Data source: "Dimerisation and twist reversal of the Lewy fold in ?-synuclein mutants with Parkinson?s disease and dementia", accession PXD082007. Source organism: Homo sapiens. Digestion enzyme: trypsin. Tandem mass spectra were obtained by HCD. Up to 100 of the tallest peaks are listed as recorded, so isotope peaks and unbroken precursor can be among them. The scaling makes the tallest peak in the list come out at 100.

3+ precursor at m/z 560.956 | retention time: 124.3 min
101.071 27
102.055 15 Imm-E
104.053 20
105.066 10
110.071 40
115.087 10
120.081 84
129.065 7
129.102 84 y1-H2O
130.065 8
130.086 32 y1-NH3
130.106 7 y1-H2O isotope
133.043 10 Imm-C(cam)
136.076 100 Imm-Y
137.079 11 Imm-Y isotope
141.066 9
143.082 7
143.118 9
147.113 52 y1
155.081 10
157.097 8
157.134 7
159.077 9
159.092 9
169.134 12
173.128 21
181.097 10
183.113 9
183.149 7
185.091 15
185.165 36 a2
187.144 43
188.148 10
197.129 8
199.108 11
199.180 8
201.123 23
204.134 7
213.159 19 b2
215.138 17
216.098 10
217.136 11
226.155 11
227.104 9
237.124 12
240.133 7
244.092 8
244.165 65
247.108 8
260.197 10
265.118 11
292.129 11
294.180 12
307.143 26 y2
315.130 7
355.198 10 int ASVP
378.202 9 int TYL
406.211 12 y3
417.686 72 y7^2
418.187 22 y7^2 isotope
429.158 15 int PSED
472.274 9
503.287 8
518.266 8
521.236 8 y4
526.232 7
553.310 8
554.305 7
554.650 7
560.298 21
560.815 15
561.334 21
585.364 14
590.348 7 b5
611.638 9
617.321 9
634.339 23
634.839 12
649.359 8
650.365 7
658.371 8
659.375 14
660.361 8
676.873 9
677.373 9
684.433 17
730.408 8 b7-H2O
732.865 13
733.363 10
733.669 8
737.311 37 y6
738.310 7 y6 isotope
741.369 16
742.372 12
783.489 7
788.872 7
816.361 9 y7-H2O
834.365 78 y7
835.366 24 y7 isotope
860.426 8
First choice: LVTYLASVPSEDVC(+57.02)K 0.98
Modifications: carbamidomethylation on C14 | Molecular formula: C74H121N17O25S | Intensity explained: 41% | Backbone bonds with an ion: 8 of 14 | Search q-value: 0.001 | Protein's organism: Homo sapiens | Residues whose order the peaks leave open: L1-V2, T3-L5, A6-V8, S10-E11